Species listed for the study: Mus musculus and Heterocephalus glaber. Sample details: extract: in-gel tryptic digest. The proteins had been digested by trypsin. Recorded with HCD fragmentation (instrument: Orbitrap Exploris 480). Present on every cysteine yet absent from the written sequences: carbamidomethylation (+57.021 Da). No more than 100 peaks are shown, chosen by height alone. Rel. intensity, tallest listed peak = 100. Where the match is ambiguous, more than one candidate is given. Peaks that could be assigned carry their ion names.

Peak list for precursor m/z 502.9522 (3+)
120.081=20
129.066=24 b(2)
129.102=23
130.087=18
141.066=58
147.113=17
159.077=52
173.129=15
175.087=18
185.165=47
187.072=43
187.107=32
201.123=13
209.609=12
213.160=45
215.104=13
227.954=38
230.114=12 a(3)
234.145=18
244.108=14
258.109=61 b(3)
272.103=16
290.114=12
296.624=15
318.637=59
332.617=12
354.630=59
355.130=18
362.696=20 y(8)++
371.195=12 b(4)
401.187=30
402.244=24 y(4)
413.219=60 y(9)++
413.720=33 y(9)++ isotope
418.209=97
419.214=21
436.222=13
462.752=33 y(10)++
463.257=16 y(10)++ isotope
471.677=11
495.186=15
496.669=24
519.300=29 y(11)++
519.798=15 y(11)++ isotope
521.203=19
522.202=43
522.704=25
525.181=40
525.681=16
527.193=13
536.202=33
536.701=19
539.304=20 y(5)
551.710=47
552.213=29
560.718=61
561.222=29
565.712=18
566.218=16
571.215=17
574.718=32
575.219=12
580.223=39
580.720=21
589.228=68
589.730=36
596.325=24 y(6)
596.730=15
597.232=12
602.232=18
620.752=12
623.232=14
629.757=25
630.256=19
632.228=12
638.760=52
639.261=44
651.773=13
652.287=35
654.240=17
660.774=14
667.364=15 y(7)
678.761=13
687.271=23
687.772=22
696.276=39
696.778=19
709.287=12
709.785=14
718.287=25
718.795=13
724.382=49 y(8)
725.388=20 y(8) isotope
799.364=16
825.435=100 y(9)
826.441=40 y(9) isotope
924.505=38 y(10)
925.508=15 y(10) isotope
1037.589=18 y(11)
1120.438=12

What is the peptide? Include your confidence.
AGEIVLVTGAGHGIGR (very high)

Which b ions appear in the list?
b2, b3 and b4.